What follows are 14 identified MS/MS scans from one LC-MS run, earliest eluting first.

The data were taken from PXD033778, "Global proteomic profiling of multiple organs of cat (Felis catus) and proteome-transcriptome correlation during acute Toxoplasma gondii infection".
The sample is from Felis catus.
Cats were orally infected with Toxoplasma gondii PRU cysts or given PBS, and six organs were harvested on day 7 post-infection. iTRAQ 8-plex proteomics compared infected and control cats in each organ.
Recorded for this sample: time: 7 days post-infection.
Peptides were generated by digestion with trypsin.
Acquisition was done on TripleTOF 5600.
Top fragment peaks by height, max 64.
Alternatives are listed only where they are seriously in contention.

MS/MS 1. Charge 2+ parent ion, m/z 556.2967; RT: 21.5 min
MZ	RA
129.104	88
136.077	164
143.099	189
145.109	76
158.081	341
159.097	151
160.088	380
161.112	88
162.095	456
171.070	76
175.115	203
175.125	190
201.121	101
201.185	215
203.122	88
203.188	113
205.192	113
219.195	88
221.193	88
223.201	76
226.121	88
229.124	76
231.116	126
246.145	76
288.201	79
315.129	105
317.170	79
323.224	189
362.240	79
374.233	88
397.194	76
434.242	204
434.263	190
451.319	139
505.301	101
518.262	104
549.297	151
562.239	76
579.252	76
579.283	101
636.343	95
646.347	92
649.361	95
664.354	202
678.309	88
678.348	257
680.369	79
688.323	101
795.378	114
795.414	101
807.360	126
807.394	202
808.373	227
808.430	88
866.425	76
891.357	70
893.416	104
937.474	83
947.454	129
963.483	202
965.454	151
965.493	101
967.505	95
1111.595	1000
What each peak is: 579.28 y5; 678.35 y6 +V; 434.26 b1 +[iTRAQ8plex]-E; 664.35 b3 +VM; 795.41 b4 +M; 866.43 b5 +A; 937.47 b6 +A; 562.24 y5-NH3; 646.35 b3-H2O; 1111.60 precursor
Best hit: [iTRAQ8plex]-EVMMAAR
Estimated confidence: highly likely
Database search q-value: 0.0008 | From protein: Cytochrome c oxidase subunit 5B, mitochondrial (COX5B, A0ABI7XUB4) | Residues: 50-56

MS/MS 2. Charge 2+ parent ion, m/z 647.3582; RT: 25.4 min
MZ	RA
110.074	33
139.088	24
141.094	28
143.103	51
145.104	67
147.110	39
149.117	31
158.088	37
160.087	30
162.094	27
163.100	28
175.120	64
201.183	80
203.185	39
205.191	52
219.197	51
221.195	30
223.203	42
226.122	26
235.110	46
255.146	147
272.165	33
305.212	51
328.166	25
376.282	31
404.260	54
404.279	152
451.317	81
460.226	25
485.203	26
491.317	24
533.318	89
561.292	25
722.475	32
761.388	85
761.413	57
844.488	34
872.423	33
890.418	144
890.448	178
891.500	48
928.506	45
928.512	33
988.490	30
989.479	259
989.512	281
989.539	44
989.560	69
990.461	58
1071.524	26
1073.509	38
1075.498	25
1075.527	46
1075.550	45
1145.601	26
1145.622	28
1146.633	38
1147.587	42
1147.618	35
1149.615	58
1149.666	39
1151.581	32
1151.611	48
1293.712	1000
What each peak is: 175.12 y1 +R; 272.17 y2 +P; 460.23 y4 +GM; 561.29 y5 +T; 761.39 y7 +LS; 890.45 y8 +E; 404.28 b1 +[iTRAQ8plex]-V; 533.32 b2 +E; 891.50 b6; 255.15 y2-NH3; 872.42 y8-H2O; 376.28 a1; 1293.71 precursor; 305.21 whole tag
Best hit: [iTRAQ8plex]-VELSTGMPR
Estimated confidence: almost certain
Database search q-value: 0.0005 | From protein: Serine and arginine rich splicing factor 7 (SRSF7, A0ABI7YRK8) | Residues: 79-87

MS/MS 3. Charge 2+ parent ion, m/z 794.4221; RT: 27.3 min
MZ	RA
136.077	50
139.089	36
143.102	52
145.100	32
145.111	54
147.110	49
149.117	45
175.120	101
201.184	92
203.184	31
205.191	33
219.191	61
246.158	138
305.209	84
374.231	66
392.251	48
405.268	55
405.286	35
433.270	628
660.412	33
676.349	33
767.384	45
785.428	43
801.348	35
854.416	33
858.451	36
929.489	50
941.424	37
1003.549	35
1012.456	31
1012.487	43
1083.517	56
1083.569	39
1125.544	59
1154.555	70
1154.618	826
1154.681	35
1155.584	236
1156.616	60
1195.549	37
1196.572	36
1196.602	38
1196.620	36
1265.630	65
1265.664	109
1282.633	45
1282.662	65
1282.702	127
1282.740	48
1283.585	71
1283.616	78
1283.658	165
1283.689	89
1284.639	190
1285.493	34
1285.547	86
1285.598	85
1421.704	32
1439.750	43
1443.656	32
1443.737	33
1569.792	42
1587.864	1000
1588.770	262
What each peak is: 175.12 y1 +R; 767.38 y6; 854.42 y7 +S; 1012.49 y9 +AS; 1083.52 y10 +A; 1196.60 y11 +L; 392.25 b1 +[iTRAQ8plex]-S; 785.43 precursor-H2O 2+; 136.08 imm Y
Best hit: [iTRAQ8plex]-SLAASSPFYGQR
Estimated confidence: highly likely
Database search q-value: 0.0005 | From protein: Mannosyl-oligosaccharide glucosidase (MOGS, A0ABI7Y258) | Residues: 729-740

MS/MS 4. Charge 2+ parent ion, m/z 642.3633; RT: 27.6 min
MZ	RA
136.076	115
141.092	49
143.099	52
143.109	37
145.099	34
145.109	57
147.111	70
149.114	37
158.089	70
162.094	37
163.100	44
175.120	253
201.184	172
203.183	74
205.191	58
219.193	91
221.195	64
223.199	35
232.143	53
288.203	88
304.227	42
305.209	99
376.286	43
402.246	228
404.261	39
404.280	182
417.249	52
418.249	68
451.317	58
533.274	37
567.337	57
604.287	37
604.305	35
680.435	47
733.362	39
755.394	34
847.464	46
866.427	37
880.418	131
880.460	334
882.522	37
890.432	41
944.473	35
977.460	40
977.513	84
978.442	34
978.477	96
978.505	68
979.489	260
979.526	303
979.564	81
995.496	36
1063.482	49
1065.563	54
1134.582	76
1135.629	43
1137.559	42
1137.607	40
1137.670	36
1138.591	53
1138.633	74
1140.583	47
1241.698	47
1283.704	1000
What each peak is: 175.12 y1 +R; 288.20 y2 +L; 402.25 y3 +N; 604.31 y5 +SD; 880.46 y7 +YL; 404.28 b1 +[iTRAQ8plex]-V; 567.34 b2 +Y; 680.44 b3 +L; 978.51 b6-H2O; 979.49 b6-NH3; 376.29 a1; 136.08 imm Y
Best hit: [iTRAQ8plex]-VYLSDNLR
Estimated confidence: highly likely
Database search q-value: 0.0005

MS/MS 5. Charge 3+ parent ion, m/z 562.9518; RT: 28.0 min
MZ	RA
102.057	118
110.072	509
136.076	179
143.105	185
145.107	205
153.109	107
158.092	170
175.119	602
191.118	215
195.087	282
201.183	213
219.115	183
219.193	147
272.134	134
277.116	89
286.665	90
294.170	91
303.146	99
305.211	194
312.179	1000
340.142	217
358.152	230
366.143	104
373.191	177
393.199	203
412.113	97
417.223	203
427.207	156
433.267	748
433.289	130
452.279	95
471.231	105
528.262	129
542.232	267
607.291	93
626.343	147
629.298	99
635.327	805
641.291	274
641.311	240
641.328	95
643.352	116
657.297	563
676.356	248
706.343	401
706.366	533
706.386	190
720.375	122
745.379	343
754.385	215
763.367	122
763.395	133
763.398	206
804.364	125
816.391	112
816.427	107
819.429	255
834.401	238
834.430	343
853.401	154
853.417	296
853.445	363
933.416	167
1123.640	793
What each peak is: 175.12 y1 +R; 417.22 y3 +QN; 635.33 y5 +AF; 706.37 y6 +A; 853.45 y7 +F; 433.27 b1 +[iTRAQ8plex]-Q; 676.36 b3 +EN; 763.40 b4 +S; 834.43 b5 +A; 158.09 y1-NH3; 272.13 y2-NH3; 745.38 b4-H2O; 816.43 b5-H2O; 102.06 imm E; 305.21 whole tag
Best hit: [iTRAQ8plex]-QENSAFAAFQNR
Estimated confidence: almost certain
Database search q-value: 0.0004 | From protein: Complement C3 (C3, A0ABI8ASK7) | Residues: 1062-1073

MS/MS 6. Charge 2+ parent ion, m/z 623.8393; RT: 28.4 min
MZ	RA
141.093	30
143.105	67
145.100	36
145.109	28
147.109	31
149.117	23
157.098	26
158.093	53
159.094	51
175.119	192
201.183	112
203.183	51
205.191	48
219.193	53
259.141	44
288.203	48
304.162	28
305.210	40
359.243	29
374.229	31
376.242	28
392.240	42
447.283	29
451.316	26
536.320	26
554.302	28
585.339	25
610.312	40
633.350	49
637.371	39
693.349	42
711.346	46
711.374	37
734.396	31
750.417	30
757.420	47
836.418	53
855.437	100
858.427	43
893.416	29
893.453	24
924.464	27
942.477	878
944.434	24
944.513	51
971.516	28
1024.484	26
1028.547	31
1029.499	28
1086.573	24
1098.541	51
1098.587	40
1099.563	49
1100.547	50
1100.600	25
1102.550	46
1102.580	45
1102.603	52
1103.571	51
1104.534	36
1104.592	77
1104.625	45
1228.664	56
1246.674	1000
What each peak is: 175.12 y1 +R; 536.32 y4 +FLT; 637.37 y5 +T; 855.44 y7 +SM; 392.24 b1 +[iTRAQ8plex]-S; 610.31 b3 +SM; 711.37 b4 +T; 858.43 b5 +F; 971.52 b6 +L; 158.09 y1-NH3; 259.14 y2-NH3; 693.35 b4-H2O; 1246.67 precursor; 305.21 whole tag
Best hit: [iTRAQ8plex]-SSMTFLTR
Estimated confidence: almost certain
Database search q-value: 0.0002 | From protein: RNA-splicing ligase RtcB homolog (RTCB, A0ABI7ZBM5) | Residues: 322-329

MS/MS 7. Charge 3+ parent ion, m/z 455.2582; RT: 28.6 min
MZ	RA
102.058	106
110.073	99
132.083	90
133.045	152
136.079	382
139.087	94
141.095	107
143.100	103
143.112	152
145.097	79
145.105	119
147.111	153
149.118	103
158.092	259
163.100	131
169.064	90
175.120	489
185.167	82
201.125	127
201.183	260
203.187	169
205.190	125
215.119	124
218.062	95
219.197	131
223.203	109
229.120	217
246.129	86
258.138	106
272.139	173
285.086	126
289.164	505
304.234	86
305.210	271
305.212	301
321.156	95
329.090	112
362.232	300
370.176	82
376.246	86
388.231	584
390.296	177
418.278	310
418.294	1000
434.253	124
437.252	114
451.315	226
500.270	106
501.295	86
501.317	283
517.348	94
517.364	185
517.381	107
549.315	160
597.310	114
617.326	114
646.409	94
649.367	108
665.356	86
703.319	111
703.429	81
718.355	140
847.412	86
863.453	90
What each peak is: 175.12 y1 +R; 289.16 y3 +GG; 388.23 y4 +V; 501.32 y5 +L; 718.36 y7 +GC[Carbamidomethyl]; 847.41 y8 +E; 418.29 b1 +[iTRAQ8plex]-L; 517.36 b2 +V; 646.41 b3 +E; 703.43 b4 +G; 863.45 b5 +C[Carbamidomethyl]; 158.09 y1-NH3; 272.14 y3-NH3; 390.30 a1; 133.05 imm C(cam); 305.21 whole tag
Best hit: [iTRAQ8plex]-LVEGC[Carbamidomethyl]LVGGR
Estimated confidence: almost certain
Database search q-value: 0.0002 | From protein: NADH dehydrogenase [ubiquinone] flavoprotein 1, mitochondrial (NDUFV1, A0ABI7YUI9) | Residues: 138-147

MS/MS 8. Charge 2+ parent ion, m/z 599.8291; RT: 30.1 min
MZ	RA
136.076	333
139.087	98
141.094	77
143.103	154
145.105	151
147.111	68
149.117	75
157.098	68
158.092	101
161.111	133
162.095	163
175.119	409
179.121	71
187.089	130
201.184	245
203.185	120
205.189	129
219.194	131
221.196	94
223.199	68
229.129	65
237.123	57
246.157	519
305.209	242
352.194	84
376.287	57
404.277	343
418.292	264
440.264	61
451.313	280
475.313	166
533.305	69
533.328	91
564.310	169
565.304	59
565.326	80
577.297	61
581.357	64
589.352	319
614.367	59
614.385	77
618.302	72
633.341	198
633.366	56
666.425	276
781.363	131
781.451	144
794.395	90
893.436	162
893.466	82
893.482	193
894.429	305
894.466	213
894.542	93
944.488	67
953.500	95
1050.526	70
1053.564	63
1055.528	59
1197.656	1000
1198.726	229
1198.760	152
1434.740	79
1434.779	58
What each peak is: 175.12 y1 +R; 246.16 y2 +A; 618.30 y5 +WAD; 781.36 y6 +Y; 418.29 b1 +[iTRAQ8plex]-I; 581.36 b2 +Y; 953.50 b5 +WAD; 158.09 y1-NH3; 229.13 y2-NH3; 136.08 imm Y
Best hit: [iTRAQ8plex]-IYWADAR
Estimated confidence: highly likely
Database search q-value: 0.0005 | From protein: EGF-like domain-containing protein (LRP1, A0ABI7YCZ1) | Residues: 3203-3209

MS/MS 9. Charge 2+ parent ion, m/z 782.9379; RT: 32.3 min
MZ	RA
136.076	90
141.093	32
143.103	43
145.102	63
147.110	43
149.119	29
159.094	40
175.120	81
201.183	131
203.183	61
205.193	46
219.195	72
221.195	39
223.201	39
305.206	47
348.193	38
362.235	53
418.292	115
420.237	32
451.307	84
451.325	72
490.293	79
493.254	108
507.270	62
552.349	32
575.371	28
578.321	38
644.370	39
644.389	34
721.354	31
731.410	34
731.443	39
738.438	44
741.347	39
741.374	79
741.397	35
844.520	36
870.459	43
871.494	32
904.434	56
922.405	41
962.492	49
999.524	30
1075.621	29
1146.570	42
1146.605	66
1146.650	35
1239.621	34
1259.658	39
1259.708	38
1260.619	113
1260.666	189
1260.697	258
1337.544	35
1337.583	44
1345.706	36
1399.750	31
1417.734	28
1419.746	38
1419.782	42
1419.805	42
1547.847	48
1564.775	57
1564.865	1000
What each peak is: 175.12 y1 +R; 493.25 y4 +GNF; 721.35 y6 +VE; 362.24 b1 +[iTRAQ8plex]-G; 490.29 b2 +Q; 731.44 b4 +LQ; 844.52 b5 +L
Best hit: [iTRAQ8plex]-GQLQLVEGNFR
Estimated confidence: highly likely
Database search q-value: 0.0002 | From protein: Laminin subunit alpha 5 (LAMA5, A0ABI7WF80) | Residues: 1756-1766

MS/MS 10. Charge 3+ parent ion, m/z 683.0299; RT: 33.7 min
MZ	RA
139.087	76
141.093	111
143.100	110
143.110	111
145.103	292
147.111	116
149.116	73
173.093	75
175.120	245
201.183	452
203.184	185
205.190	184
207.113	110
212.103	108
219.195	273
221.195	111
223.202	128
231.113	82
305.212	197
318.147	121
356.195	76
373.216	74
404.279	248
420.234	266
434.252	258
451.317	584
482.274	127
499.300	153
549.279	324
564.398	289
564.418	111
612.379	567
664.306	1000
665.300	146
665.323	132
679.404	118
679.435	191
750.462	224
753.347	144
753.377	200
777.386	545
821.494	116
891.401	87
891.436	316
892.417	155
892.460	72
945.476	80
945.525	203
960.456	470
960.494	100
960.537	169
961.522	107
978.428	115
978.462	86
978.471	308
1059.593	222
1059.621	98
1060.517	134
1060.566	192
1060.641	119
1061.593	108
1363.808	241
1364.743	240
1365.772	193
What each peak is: 451.32 y1 +K[iTRAQ8plex]; 564.40 y2 +L; 679.44 y3 +D; 750.46 y4 +A; 821.49 y5 +A; 434.25 b1 +[iTRAQ8plex]-E; 549.28 b2 +D; 664.31 b3 +D; 777.39 b4 +L; 891.44 b5 +N; 978.47 b6 +S; 1365.77 y10-H2O; 960.46 b6-H2O; 305.21 whole tag
Best hit: [iTRAQ8plex]-EDDLNSFTAADLK[iTRAQ8plex]
Estimated confidence: almost certain
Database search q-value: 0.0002 | From protein: Leukotriene A(4) hydrolase (LTA4H, A0ABI7XWI5) | Residues: 489-501

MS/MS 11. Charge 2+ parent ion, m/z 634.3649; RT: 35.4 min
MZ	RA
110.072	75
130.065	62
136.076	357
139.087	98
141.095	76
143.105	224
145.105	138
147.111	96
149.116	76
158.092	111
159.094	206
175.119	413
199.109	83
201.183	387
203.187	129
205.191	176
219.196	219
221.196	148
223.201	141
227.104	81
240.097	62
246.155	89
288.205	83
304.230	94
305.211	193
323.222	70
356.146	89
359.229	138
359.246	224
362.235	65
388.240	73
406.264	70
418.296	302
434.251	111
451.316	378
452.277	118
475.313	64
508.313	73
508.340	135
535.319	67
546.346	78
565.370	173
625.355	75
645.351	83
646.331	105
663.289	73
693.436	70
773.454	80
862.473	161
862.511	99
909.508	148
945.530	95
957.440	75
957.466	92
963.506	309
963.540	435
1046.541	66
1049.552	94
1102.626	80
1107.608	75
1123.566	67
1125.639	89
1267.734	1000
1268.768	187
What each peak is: 175.12 y1 +R; 246.16 y2 +A; 359.25 y3 +L; 862.47 y7; 406.26 b1 +[iTRAQ8plex]-T; 909.51 b5; 158.09 y1-NH3; 535.32 b2-H2O; 625.36 precursor-H2O 2+; 1267.73 precursor
Best hit: [iTRAQ8plex]-TFLQDLAR
Estimated confidence: highly likely
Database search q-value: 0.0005 | From protein: EI24 autophagy associated transmembrane protein (EI24, A0ABI7XVB0) | Residues: 7-14

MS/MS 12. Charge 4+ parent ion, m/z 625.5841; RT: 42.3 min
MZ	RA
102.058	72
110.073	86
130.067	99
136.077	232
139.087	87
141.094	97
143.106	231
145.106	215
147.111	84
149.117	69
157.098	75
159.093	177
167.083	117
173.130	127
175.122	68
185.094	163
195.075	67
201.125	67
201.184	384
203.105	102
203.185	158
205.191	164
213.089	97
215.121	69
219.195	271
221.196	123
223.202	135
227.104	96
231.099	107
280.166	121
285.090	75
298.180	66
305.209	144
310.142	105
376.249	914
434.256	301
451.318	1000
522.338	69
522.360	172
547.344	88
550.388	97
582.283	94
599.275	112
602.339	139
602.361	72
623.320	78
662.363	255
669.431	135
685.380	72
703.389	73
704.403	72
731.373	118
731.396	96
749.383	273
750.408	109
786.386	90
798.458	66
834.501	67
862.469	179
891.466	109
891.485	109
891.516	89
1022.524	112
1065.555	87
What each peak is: 451.32 y1 +K[iTRAQ8plex]; 522.36 y2 +A; 669.43 y3 +F; 798.46 y4 +E; 376.25 b1 +[iTRAQ8plex]-A; 602.34 b3 +PE; 703.39 b4 +T; 685.38 b4-H2O; 159.09 imm W
Best hit: [iTRAQ8plex]-APETETAPSLWDVEFAK[iTRAQ8plex]
Estimated confidence: highly likely
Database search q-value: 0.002 | From protein: Small ribosomal subunit protein mS31 (MRPS31, A0ABI7YPZ7) | Residues: 260-276

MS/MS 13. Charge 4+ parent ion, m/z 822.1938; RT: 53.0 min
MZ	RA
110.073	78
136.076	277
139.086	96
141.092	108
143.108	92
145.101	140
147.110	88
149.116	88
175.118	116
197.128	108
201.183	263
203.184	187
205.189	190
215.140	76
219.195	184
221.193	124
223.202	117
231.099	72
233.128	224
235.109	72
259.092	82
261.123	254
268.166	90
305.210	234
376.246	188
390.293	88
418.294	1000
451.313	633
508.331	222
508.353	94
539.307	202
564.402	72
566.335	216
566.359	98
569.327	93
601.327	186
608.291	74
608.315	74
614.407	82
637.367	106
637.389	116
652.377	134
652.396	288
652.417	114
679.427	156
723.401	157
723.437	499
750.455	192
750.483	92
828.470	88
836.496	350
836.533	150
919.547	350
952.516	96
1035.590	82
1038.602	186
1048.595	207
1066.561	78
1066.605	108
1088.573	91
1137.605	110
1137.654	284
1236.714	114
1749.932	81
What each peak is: 451.31 y1 +K[iTRAQ8plex]; 508.33 y2 +G; 637.39 y3 +E; 750.46 y4 +L; 1035.59 y7 +GDI; 418.29 b1 +[iTRAQ8plex]-I; 614.41 b3 +PV; 1088.57 b7; 566.34 y8-NH3 2+; 390.29 a1; 136.08 imm Y; 305.21 whole tag
Best hit: [iTRAQ8plex]-IPVTDEEQTNVPYIYAIGDILEGK[iTRAQ8plex]
Estimated confidence: highly likely
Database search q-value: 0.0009 | From protein: Thioredoxin reductase 1, cytoplasmic (TXNRD1, A0ABI7XWG7) | Residues: 481-504

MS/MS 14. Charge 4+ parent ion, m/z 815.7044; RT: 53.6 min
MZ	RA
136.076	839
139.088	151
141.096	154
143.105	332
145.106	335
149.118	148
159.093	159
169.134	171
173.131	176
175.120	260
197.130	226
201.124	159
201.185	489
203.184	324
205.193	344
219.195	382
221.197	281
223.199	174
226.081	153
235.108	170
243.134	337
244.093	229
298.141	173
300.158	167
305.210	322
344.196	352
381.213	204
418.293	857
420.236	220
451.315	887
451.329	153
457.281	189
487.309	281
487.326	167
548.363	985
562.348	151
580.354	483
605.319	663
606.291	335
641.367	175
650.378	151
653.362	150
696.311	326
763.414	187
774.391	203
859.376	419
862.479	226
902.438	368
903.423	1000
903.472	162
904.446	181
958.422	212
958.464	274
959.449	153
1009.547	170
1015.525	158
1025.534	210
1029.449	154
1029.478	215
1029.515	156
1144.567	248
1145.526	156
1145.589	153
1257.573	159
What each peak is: 451.32 y1 +K[iTRAQ8plex]; 548.36 y2 +P; 605.32 b3 +[iTRAQ8plex]-NAD; 902.44 b6 +PAE; 1015.53 b7 +L; 1144.57 b8 +E; 305.21 whole tag
Best hit: [iTRAQ8plex]-NADPAELELMVPSPVFILAAESLPK[iTRAQ8plex]
Estimated confidence: highly likely
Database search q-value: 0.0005 | From protein: Collagen type VI alpha 3 chain (COL6A3, A0ABI7X184) | Residues: 771-795